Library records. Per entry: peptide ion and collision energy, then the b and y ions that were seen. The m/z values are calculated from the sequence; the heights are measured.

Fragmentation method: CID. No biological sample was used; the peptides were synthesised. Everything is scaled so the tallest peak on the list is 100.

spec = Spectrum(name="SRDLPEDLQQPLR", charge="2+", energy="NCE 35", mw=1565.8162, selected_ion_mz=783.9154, mz=[244.140, 359.167, 385.256, 472.251, 513.314, 548.293, 641.373, 698.347, 740.399, 754.457, 813.374, 869.484, 926.458, 998.527, 1054.516, 1095.579, 1182.575, 1208.663, 1323.690, 1392.712], i=[1, 12, 4, 5, 2, 2, 3, 10, 1, 100, 84, 12, 2, 2, 6, 26, 12, 18, 9, 5], annotation=["b2", "b3", "y3", "b4", "y4", "y9^2+", "y5", "b6", "y12^2+", "y6", "b7", "y7", "b8", "y8", "b9", "y9", "b10", "y10", "y11", "b12"])

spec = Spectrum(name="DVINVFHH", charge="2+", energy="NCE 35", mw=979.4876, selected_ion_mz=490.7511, mz=[156.077, 215.103, 293.136, 327.161, 328.187, 383.703, 433.238, 440.204, 442.230, 539.273, 541.298, 653.315, 688.366, 766.399, 825.425], i=[7, 37, 5, 6, 12, 100, 17, 47, 13, 29, 16, 89, 3, 61, 9], annotation=["y1", "b2", "y2", "y5^2+", "b3", "y6^2+", "y7^2+", "y3", "b4", "y4", "b5", "y5", "b6", "y6", "b7"])

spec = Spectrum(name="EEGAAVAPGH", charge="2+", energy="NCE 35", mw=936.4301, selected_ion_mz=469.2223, mz=[213.098, 259.092, 310.151, 311.669, 381.188, 387.151, 404.701, 458.188, 480.257, 551.294, 557.257, 622.331, 628.294, 679.352], i=[3, 4, 30, 7, 100, 5, 3, 13, 31, 24, 13, 3, 4, 8], annotation=["y2", "b2", "y3", "y7^2+", "y4", "b4", "y9^2+", "b5", "y5", "y6", "b6", "y7", "b7", "y8"])

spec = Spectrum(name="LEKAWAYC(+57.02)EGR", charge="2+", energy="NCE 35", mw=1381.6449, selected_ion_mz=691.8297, mz=[232.140, 243.134, 361.183, 371.229, 442.266, 521.214, 570.766, 628.345, 635.288, 684.277, 699.382, 755.314, 862.446, 941.393, 1012.431, 1022.476, 1140.526, 1151.519, 1208.541], i=[5, 3, 3, 10, 41, 18, 59, 28, 12, 40, 7, 66, 10, 100, 71, 3, 8, 8, 2], annotation=["y2", "b2", "y3", "b3", "b4", "y4", "y9^2+", "b5", "y10^2+", "y5", "b6", "y6", "b7", "y7", "y8", "b8", "y9", "b9", "b10"])

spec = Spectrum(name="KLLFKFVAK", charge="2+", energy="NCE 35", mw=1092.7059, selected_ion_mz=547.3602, mz=[218.150, 242.186, 317.218, 355.270, 370.229, 389.255, 426.771, 438.789, 464.287, 474.307, 483.313, 502.339, 592.382, 630.434, 739.450, 777.502, 852.534, 876.571, 947.608, 965.618], i=[9, 10, 5, 10, 3, 3, 11, 3, 20, 9, 61, 12, 19, 9, 51, 3, 100, 17, 35, 70], annotation=["y2", "b2", "y3", "b3", "y6^2+", "b6^2+", "y7^2+", "b7^2+", "y4", "b8^2+", "y8^2+", "b4", "y5", "b5", "y6", "b6", "y7", "b7", "b8", "y8"])

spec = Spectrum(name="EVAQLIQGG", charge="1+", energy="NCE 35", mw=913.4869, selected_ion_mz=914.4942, mz=[374.203, 428.214, 487.287, 541.298, 615.346, 654.382, 686.383, 782.441, 839.462], i=[2, 6, 5, 32, 12, 100, 15, 66, 38], annotation=["y4", "b4", "y5", "b5", "y6", "b6", "y7", "b7", "b8"])

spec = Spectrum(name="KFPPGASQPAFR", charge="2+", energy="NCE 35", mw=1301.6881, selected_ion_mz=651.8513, mz=[465.743, 490.277, 514.270, 587.804, 833.426, 930.479, 1027.532, 1174.600], i=[5, 1, 100, 13, 1, 7, 8, 2], annotation=["y9^2+", "y4", "y10^2+", "y11^2+", "y8", "y9", "y10", "y11"])

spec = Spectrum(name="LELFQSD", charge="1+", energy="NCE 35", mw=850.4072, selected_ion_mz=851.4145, mz=[243.134, 349.135, 356.218, 496.204, 503.286, 609.288, 631.345, 718.377, 738.330], i=[3, 18, 16, 26, 25, 43, 100, 61, 16], annotation=["b2", "y3", "b3", "y4", "b4", "y5", "b5", "b6", "y6"])

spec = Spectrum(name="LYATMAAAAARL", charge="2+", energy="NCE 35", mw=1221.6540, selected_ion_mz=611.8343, mz=[277.155, 288.203, 348.192, 359.240, 387.718, 430.277, 438.242, 449.239, 473.761, 501.314, 546.287, 555.292, 572.352, 580.280, 643.389, 651.317, 722.354, 774.429, 793.391, 864.428, 875.477, 935.466, 946.514, 1091.567, 1109.577], i=[8, 9, 5, 15, 1, 22, 2, 4, 1, 23, 100, 11, 27, 23, 29, 10, 10, 9, 22, 11, 10, 8, 18, 3, 1], annotation=["b2", "y2", "b3", "y3", "y8^2+", "y4", "y9^2+", "b4", "y10^2+", "y5", "b11^2+", "y11^2+", "y6", "b5", "y7", "b6", "b7", "y8", "b8", "b9", "y9", "b10", "y10", "b11", "y11"])

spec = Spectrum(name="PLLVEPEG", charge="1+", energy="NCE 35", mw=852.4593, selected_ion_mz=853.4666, mz=[302.135, 324.228, 423.297, 431.177, 530.246, 552.339, 643.330, 649.392, 778.435], i=[11, 16, 13, 6, 1, 100, 3, 6, 21], annotation=["y3", "b3", "b4", "y4", "y5", "b5", "y6", "b6", "b7"])